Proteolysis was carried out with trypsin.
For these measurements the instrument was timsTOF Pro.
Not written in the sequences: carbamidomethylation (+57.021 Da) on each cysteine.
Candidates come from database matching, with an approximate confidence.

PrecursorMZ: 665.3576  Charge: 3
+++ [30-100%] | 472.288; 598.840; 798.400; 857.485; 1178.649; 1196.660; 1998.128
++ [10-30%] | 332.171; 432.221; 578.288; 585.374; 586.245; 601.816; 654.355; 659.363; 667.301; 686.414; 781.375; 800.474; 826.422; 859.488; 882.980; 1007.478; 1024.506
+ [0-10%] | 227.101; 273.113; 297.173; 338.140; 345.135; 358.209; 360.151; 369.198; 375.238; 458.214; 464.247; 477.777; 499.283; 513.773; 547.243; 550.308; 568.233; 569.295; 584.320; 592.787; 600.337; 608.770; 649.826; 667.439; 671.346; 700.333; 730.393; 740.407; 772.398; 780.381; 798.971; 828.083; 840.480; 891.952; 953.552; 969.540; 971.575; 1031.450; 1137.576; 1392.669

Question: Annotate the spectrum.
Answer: {"internal PE": 227.101, "y3-NH3": 358.209, "y3": 375.238, "y4": 472.288, "y10++": 550.308, "y5": 585.374, "y11++": 598.840, "y12-NH3++": 654.355, "prec-H2O+++": 659.363, "y6": 686.414, "b8-H2O": 780.381, "b8-NH3": 781.375, "b8": 798.400, "y7": 800.474, "y8": 857.485, "y9-NH3": 953.552, "b10-NH3": 1007.478, "b10": 1024.506, "b11": 1137.576, "y11-H2O": 1178.649, "y11": 1196.660, "b14-NH3": 1392.669}

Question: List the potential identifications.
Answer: LVSGPESQPEIGNTLPLSR (0.99)